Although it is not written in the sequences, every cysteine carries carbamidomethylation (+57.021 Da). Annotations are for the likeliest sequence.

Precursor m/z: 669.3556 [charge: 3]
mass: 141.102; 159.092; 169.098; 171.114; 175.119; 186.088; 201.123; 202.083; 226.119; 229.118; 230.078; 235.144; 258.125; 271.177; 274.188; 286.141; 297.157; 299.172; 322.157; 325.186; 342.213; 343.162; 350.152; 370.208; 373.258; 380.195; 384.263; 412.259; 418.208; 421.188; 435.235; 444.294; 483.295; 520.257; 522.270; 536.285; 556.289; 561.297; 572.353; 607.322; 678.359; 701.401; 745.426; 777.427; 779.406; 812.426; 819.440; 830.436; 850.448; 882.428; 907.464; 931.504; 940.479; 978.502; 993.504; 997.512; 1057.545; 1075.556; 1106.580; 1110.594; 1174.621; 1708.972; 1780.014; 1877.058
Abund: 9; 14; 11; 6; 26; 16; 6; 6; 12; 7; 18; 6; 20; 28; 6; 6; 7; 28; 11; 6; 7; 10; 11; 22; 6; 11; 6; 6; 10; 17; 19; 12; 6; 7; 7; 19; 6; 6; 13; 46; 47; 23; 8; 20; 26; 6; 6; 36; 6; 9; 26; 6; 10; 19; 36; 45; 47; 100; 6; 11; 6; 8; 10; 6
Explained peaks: 175.119 y1, 435.235 y3, 536.285 y4, 607.322 y5, 678.359 y6, 779.406 y7, 850.448 y8, 907.464 y9, 978.502 y10, 1075.556 y11, 1174.621 y12, 186.088 b3, 299.172 b4, 412.259 b5, 483.295 b6, 931.504 b9, 418.208 y3-NH3, 1057.545 y11-H2O, 271.177 a4, 384.263 a5, 141.102 internal-PA-CO, 169.098 internal-PA, 226.119 internal-PAG, 258.125 internal-AW, 297.157 internal-PAGA, 322.157 internal-WY-CO, 325.186 internal-VPAG, 350.152 internal-WY, 421.188 internal-AWY, 520.257 internal-AWYV, 159.092 imm(W)
Interpretation: GGAIIAWYVPAGATAATPYR
Assignment confidence: very high, 99%
Alternatives: none close
Theoretical neutral mass: 2005.0421 Da
Precursor error: +1.4 ppm
Cleavages seen: 15 of 19
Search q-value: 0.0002
Protein: Probable M18 family aminopeptidase 2 (apeB, A0ABY3Z2E8)
Location: 62-81
Neutral mass: 2005.045 Da
Stretches of unproven order: G1-A3, W7-Y8, P18-Y19

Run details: The sample material stems from Streptomyces rimosus subsp. rimosus. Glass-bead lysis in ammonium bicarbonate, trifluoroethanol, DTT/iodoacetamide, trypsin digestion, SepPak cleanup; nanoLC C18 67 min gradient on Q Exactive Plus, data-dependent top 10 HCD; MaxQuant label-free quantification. Sample conditions: material: cells. For digestion, trypsin was used. Note that fragments of known charge are reported as if singly charged.